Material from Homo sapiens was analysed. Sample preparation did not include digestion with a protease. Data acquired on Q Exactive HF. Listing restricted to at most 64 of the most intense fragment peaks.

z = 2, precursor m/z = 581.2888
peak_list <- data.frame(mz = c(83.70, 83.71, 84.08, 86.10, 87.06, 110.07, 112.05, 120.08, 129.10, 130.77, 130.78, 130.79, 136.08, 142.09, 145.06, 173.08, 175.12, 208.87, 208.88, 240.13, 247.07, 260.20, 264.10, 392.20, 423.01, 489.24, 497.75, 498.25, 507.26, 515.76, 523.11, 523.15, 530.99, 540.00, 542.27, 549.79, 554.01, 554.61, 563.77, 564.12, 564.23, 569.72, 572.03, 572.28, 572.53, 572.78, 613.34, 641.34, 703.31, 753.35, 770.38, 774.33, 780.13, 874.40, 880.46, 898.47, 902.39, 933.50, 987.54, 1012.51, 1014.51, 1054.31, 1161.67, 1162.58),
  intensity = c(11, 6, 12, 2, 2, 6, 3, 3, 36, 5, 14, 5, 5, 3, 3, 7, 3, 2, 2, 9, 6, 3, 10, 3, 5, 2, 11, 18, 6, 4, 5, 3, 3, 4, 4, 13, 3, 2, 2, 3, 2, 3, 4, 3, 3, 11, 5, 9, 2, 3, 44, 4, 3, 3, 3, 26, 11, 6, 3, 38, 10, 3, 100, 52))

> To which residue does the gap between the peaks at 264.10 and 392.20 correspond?
The difference is 128.10, which corresponds to lysine (K), residue mass 128.09.

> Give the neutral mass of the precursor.
1160.563 Da; that is (m/z − 1.00728) times 2.

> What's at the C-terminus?
Methionine, i.e. M.

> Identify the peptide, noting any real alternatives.
QREQVEKNM
Confidence in the match: 0.99

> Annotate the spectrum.
immonium K-NH3 84.08, immonium N 87.06, y2-NH3 247.07, y2 264.10, y3 392.20, b8-H2O^2+ 497.75, b8-NH3^2+ 498.25, b4 542.27, precursor-H2O^2+ 572.28, a5 613.34, b5 641.34, b6-NH3 753.35, b6 770.38, b7-H2O 880.46, b7 898.47, b8 1012.51

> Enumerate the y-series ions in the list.
y2 and y3.

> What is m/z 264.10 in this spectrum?
The signal at m/z 264.10 corresponds to y2, namely the last 2 residues (NM), charge 1+.